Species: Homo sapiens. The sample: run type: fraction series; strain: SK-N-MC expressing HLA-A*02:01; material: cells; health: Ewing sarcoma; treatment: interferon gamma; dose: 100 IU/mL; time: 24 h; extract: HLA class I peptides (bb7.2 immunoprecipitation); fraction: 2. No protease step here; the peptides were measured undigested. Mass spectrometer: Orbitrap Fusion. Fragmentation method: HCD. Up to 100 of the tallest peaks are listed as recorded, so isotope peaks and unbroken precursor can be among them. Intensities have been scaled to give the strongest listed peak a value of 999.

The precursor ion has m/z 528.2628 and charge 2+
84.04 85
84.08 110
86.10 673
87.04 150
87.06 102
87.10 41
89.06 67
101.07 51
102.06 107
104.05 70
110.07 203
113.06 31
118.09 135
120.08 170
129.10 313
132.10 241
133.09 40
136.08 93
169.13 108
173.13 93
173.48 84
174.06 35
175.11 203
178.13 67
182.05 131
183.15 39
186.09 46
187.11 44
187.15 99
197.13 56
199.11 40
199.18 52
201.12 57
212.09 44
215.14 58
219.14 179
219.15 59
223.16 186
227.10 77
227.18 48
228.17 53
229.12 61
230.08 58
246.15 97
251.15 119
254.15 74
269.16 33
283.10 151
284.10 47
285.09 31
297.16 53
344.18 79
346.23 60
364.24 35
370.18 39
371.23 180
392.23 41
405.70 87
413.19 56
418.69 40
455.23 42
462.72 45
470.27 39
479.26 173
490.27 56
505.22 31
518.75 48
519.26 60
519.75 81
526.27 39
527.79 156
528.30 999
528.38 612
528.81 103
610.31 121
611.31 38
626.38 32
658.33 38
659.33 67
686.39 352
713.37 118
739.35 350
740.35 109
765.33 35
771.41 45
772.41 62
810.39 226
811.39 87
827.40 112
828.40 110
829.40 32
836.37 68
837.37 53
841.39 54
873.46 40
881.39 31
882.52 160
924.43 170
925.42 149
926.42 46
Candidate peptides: {"HILDMEANL": 0.99}
PTMs: none
Molecular formula: C45H74N12O15S
Monoisotopic mass: 1054.5117 Da
Mass error: -0.6 ppm
Bonds covered: 7 of 8
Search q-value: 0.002
Source protein: Macrophage scavenger receptor types I and II (MSR1, P21757)
Species: Homo sapiens
Precursor neutral mass: 1054.511 Da
Residues the ladder does not order: H1-I2
Marked peaks:
84.04 → immonium E-H2O
86.10 → immonium L/I
87.06 → immonium N
87.10 → immonium L/I iso1
102.06 → immonium E
104.05 → immonium M
110.07 → immonium H
132.10 → y1
223.16 → a2
229.12 → y2-NH3
246.15 → y2
251.15 → b2
346.23 → b3-H2O
364.24 → b3
370.18 → b6^2
405.70 → b7^2
462.72 → b8^2
479.26 → b4
519.26 → prec-H2O^2
519.75 → prec-NH3^2
610.31 → b5
611.31 → b5 iso1
739.35 → b6
740.35 → b6 iso1
810.39 → b7
811.39 → b7 iso1
924.43 → b8